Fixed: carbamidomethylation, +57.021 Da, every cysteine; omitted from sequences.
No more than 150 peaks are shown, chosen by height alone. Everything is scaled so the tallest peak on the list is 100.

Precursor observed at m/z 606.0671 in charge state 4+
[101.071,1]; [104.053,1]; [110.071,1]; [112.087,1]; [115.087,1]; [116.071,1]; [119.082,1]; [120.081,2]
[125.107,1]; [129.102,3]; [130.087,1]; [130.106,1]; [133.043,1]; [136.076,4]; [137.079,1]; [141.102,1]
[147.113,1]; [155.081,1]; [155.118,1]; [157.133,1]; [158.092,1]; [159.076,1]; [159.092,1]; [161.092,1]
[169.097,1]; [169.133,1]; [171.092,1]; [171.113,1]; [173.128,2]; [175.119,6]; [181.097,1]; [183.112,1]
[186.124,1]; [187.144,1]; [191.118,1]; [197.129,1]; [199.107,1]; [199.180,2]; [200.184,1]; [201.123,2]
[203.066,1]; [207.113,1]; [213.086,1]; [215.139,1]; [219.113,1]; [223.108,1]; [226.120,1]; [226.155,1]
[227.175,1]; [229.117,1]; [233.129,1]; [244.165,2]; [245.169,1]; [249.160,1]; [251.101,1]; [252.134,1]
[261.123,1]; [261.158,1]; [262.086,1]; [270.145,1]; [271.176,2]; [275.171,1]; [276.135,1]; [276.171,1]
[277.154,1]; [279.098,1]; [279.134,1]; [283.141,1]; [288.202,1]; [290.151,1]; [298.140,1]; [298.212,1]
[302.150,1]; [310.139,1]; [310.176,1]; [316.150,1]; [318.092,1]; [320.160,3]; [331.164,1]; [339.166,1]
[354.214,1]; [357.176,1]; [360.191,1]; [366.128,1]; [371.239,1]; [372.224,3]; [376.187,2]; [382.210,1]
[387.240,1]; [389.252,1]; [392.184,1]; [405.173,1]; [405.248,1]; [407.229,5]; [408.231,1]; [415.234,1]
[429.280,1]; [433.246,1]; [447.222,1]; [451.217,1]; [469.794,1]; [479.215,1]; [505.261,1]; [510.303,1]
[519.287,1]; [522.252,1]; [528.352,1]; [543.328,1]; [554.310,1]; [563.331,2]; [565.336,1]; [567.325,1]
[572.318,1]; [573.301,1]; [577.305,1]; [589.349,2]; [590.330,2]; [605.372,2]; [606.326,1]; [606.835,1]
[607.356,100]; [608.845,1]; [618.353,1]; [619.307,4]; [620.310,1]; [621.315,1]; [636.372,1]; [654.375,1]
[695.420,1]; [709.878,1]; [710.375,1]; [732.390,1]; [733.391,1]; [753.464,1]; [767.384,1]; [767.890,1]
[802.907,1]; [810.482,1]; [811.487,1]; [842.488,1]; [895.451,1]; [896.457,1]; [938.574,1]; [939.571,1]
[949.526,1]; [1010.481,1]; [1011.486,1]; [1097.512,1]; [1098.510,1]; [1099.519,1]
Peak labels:
- y1, 147.113
- y2, 244.165
- y4, 429.280
- y5, 528.352
- y7, 753.464
- y8, 810.482
- y9, 938.574
- y9 2+, 469.794
- y10 2+, 543.328
- y11 2+, 608.845
- y13 2+, 709.878
- y14 2+, 767.384
- y15 2+, 802.907
- b2, 227.175
- b3, 298.212
- b7, 654.375
- y1-H2O, 129.102
- y1-NH3, 130.087
- y2-H2O, 226.155
- b7-H2O, 636.372
- a2, 199.180
- imm. Q, 101.071
- imm. M, 104.053
- imm. F, 120.081
- imm. Y, 136.076
- y1-H2O isotope, 130.106
- imm. Y isotope, 137.079
- a2 isotope, 200.184
- y2 isotope, 245.169
- y13 2+ isotope, 710.375
- y14 2+ isotope, 767.890
- y8 isotope, 811.487
- y9 isotope, 939.571
Proposed sequence: LIAPTASYADSDMFKGPQVGKPK
Confidence: high
Formula: C109H173N27O33S
Calculated mass: 2420.2410 Da
Mass error: -0.7 ppm
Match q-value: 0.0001
Protein match: aromatic-amino-acid transaminase (NCU09116, V5IRM1)
Residues: 62-84
Organism: Neurospora crassa
Residues the ladder does not order: P4-S7, S11-D12, P17-Q18, G20-K21

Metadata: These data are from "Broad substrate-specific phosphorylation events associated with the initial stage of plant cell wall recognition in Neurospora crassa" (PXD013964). Sample species: Neurospora crassa. The sample: strain: FGSC 2489; genotype: wild type; medium: Vogel's salts, pre-grown on 2% sucrose; treatment: glucomannodextrins; dose: 2 mM; time: 2 minute. enzyme=trypsin. Acquired on Q Exactive.